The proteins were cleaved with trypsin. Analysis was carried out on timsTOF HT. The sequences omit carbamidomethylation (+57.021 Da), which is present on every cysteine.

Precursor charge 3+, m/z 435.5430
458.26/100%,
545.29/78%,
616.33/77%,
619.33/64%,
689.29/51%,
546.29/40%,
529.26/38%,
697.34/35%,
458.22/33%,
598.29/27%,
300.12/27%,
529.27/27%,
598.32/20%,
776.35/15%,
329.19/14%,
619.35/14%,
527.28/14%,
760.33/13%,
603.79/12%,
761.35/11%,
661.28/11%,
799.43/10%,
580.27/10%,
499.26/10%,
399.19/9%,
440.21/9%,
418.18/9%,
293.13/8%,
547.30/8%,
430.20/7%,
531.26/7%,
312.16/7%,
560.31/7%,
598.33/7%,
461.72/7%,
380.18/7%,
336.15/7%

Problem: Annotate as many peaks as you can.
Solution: 300.12 (int(SPD)); 312.16 (b3-17); 329.19 (b3); 336.15 (b6-18^2+); 380.18 (y7-17^2+); 399.19 (int(SPDV)); 440.21 (b4-18); 458.22 (b4); 458.26 (y4); 527.28 (y5-18); 529.26 (b5); 545.29 (y5); 598.32 (y6-18); 616.33 (y6); 689.29 (b6); 760.33 (b7); 776.35 (y7)

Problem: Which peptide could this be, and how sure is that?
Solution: KEAEACASPDVK
How sure: 0.99

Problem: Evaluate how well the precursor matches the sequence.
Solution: Taking 435.5432 as the calculated m/z, the error equals -0.5 ppm.

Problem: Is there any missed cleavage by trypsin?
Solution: The missed-cleavage count is 1, with no cut after K1.

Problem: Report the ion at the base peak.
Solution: Peak m/z 458.26 -> y4: the last 4 residues (PDVK), charge 1+.